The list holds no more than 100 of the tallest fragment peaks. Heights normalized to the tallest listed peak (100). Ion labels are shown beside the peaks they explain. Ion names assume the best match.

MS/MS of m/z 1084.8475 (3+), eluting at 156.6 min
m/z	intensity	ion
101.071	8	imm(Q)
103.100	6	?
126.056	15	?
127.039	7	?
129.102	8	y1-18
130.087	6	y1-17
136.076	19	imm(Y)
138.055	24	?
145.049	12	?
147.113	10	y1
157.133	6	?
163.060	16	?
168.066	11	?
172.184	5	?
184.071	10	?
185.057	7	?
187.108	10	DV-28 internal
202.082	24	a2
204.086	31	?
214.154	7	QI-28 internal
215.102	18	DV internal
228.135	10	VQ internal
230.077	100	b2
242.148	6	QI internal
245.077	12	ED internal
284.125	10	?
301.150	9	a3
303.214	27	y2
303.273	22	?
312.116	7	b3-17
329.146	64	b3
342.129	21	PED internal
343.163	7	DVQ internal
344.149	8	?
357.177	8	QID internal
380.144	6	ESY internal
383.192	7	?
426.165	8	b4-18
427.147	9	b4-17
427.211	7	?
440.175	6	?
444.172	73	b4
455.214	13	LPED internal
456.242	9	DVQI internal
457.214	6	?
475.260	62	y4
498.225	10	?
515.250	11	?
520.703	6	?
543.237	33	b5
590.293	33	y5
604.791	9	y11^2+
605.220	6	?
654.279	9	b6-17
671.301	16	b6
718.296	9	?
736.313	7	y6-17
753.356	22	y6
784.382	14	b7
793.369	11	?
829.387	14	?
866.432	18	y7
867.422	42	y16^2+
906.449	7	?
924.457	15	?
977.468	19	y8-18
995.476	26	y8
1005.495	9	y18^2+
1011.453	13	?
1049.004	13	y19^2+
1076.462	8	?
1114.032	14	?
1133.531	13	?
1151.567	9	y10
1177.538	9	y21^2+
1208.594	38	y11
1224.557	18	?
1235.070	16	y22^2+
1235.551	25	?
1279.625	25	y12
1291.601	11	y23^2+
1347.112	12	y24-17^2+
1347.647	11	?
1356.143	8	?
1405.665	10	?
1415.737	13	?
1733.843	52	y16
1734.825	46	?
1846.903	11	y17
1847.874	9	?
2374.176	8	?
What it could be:
1. NDVDVQIDQESYLPEDIAGGVEIYN(+0.98)GDRK	secure
Modifications: deamidation on N25
Formula: C139H214N36O54
Calculated mass: 3251.5106 Da
Precursor error: +3.1 ppm
Intensity explained: 67%
Bond coverage: 21 of 28
From protein: V-type proton ATPase subunit E 1 (ATP6V1E1, P36543)
Location: 161-189
Stretches of unproven order: N1-D2, Q9-E10, P14-I17, G20-V21, G26-D27

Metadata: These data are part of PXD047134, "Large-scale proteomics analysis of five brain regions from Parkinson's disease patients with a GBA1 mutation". The sample was taken from Homo sapiens. Sample details: material: brain tissue; clinical group: control. Digestion of the proteins employed trypsin. Fragment spectra were generated by HCD and measured on Q Exactive HF.